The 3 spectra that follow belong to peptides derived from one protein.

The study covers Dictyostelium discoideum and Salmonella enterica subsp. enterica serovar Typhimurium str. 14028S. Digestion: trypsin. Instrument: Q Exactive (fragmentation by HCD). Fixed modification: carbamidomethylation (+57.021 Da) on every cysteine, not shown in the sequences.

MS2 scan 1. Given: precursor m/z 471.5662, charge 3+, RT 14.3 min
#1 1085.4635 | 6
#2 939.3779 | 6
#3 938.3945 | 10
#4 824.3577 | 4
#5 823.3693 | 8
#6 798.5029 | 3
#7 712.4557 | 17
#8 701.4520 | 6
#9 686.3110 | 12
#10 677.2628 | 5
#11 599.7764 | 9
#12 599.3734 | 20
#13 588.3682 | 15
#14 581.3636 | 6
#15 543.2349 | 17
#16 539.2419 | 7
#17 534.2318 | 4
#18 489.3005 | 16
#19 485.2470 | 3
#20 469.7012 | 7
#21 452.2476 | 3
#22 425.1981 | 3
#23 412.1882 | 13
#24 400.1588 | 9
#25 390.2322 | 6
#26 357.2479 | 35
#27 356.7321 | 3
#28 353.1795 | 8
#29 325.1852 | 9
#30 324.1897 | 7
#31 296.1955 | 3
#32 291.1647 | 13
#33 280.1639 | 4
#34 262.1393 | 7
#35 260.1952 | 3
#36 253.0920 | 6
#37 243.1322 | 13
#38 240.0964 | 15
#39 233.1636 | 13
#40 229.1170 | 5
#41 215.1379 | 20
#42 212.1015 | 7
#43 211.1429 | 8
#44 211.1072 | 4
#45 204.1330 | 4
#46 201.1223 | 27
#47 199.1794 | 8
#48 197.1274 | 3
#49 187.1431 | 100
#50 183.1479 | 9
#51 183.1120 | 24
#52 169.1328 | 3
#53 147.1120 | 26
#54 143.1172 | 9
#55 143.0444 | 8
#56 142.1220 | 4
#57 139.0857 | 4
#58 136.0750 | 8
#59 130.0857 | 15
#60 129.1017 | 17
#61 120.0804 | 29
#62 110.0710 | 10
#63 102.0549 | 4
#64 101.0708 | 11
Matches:
1. TLIFDHFNYDK (prob. 99%)
Peak labels: {"147.1120": "y1", "262.1393": "y2", "425.1981": "y3", "539.2419": "y4", "686.3110": "y5", "823.3693": "y6", "412.1882": "y6²⁺", "938.3945": "y7", "469.7012": "y7²⁺", "1085.4635": "y8", "543.2349": "y8²⁺", "599.7764": "y9²⁺", "215.1379": "b2", "129.1017": "y1-H2O", "130.0857": "y1-NH3", "534.2318": "y8-H2O²⁺", "197.1274": "b2-H2O", "187.1431": "a2", "253.0920": "int(DH)", "400.1588": "int(FDH)", "110.0710": "immonium H", "120.0804": "immonium F", "136.0750": "immonium Y"}

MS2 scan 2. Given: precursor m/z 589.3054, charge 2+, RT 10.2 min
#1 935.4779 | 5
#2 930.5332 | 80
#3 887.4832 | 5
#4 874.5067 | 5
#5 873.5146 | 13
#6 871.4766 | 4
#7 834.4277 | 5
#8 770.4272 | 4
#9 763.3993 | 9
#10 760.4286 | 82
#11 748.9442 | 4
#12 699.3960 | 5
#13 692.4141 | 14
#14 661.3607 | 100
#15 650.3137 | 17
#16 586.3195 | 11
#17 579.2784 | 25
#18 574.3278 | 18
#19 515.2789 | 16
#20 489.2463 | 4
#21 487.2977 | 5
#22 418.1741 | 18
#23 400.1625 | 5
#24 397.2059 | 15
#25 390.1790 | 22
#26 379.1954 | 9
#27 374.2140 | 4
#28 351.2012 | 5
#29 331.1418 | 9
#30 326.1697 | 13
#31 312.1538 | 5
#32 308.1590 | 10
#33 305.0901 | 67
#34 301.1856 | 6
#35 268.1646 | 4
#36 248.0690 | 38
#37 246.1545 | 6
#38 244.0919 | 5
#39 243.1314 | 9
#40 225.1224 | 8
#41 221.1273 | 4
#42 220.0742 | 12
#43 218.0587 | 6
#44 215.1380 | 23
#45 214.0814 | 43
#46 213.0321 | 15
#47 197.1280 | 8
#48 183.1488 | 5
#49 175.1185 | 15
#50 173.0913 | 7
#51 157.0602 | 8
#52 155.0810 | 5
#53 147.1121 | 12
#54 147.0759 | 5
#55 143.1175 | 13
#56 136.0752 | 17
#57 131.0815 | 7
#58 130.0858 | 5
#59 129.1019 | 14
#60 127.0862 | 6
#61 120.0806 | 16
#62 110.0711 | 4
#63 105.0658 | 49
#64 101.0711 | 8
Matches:
1. SCGLVSSLQAR (prob. 99%)
Peak labels: {"175.1185": "y1", "246.1545": "y2", "374.2140": "y3", "487.2977": "y4", "574.3278": "y5", "661.3607": "y6", "760.4286": "y7", "873.5146": "y8", "930.5332": "y9", "248.0690": "b2", "305.0901": "b3", "418.1741": "b4", "400.1625": "b4-H2O", "220.0742": "a2", "390.1790": "a4", "218.0587": "int(CG)", "331.1418": "int(CGL)", "101.0711": "immonium Q"}

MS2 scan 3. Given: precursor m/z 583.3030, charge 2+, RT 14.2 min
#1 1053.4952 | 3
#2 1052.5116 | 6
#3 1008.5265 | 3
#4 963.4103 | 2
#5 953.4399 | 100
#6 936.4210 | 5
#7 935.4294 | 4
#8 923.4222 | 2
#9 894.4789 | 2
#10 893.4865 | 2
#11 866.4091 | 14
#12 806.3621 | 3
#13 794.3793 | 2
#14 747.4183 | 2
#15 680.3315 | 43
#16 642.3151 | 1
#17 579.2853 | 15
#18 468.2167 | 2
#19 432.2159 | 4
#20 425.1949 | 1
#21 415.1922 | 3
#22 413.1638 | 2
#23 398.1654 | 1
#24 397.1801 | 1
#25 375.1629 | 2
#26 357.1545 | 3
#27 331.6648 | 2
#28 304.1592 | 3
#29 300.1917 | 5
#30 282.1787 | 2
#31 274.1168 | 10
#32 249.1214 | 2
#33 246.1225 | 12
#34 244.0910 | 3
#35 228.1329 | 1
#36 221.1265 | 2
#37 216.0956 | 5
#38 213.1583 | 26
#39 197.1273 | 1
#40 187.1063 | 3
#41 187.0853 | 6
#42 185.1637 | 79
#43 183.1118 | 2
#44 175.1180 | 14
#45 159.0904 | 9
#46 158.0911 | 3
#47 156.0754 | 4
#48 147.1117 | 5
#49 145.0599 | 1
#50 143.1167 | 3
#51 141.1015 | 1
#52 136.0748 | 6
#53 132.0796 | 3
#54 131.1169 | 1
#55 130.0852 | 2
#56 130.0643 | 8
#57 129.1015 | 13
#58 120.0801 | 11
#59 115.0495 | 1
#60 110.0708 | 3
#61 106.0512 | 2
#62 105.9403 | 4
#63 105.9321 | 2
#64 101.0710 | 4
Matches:
1. LVSWTFQER (prob. 99%)
Peak labels: {"175.1180": "y1", "304.1592": "y2", "432.2159": "y3", "579.2853": "y4", "680.3315": "y5", "866.4091": "y6", "953.4399": "y7", "1052.5116": "y8", "213.1583": "b2", "300.1917": "b3", "158.0911": "y1-NH3", "415.1922": "y3-NH3", "331.6648": "y5-H2O²⁺", "425.1949": "y6-NH3²⁺", "935.4294": "y7-H2O", "936.4210": "y7-NH3", "468.2167": "y7-H2O²⁺", "282.1787": "b3-H2O", "185.1637": "a2", "187.1063": "int(VS)", "221.1265": "int(TF-CO)", "246.1225": "int(SW-CO)", "249.1214": "int(TF)", "274.1168": "int(SW)", "357.1545": "int(SWT-H2O)", "375.1629": "int(SWT)", "101.0710": "immonium Q", "120.0801": "immonium F", "159.0904": "immonium W"}

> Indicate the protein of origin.
Dolichyl-diphosphooligosaccharide--protein glycosyltransferase 48 kDa subunit (ddost, Q54E62, Dictyostelium discoideum).

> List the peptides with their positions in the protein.
TLIFDHFNYDK (133-143), SCGLVSSLQAR (213-223), LVSWTFQER (260-268).

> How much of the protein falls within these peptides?
A total of 31 of 426 residues (7%).